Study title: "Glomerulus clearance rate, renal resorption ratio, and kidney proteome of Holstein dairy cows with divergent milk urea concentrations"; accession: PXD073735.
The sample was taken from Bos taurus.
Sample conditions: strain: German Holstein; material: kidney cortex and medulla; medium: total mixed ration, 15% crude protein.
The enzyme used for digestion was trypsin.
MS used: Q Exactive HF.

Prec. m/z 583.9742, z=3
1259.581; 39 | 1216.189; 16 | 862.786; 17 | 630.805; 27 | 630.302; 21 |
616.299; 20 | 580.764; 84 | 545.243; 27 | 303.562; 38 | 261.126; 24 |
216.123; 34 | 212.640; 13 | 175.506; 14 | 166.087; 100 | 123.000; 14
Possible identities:
#1 M(+15.99)LAEDELRDAVLLVF (prob. 90%)
Molecular formula: C78H128N18O25S | Bond coverage: 5 of 14 | Measured neutral mass: 1748.901 Da | Cleavage: one end was not made by the enzyme
Fragment assignments: 166.087 (y1+), 261.126 (b2+), 545.243 (b9++), 580.764 (b10++), 630.302 (b11++), 630.805 (b11++ isotope), 1259.581 (b11+)